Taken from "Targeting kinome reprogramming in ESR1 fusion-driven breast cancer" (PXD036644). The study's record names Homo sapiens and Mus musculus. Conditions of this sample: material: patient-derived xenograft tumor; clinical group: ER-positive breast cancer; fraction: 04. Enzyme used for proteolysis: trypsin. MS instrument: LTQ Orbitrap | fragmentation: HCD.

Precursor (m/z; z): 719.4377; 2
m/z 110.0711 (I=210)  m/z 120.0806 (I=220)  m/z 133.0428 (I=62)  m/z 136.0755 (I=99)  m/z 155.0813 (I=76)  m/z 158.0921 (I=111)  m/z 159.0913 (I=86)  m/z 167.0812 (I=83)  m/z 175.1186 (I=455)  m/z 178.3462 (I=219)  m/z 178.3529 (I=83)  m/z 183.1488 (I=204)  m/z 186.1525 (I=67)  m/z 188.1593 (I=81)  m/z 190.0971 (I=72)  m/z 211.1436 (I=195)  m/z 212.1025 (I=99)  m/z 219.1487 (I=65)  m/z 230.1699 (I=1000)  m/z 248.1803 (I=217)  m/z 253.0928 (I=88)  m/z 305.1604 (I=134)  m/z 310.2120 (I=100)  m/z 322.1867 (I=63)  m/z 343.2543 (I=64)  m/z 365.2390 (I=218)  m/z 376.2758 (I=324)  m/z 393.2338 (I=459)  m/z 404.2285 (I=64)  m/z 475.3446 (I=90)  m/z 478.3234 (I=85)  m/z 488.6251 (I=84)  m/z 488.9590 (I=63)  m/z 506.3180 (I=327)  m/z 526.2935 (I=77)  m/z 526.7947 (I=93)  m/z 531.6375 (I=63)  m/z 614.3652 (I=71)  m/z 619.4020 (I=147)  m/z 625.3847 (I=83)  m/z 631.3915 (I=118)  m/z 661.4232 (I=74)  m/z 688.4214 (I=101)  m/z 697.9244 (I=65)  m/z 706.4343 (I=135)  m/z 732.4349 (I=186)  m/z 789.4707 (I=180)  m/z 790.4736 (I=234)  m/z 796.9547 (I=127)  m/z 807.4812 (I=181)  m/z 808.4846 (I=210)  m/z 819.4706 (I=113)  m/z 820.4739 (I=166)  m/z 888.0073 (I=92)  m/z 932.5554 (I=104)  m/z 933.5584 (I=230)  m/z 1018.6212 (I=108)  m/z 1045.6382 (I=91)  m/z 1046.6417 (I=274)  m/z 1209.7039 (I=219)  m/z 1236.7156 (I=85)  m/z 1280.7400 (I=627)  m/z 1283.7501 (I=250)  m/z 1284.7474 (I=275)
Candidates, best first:
- (tmt)-YIISTPIVFR 0.99
Modifications: a TMT 6/10/11-plex tag on the N-terminus | Chemical formula: C67[13C]4H113N14[15N]O16 | Calculated mass: 1436.8594 Da | Share of listed intensity explained: 45% | Bonds covered: 7 of 9 | From protein: Expressed sequence AI182371 (AI182371, A2AS37) | Residues: 31-40 | Species: Mus musculus | Precursor neutral mass: 1436.861 Da | Order taken from the database: P6-V8
Identified fragments:
mz,ion
175.1186,y1
322.1867,y2
631.3915,y5
732.4349,y6
819.4706,y7
932.5554,y8
1045.6382,y9
393.2338,b1
506.3180,b2
619.4020,b3
706.4343,b4
807.4812,b5
158.0921,y1-NH3
305.1604,y2-NH3
404.2285,y3-NH3
614.3652,y5-NH3
688.4214,b4-H2O
789.4707,b5-H2O
365.2390,a1
478.3234,a2
310.2120,int PIV
120.0806,immonium F
136.0755,immonium Y
230.1699,whole tag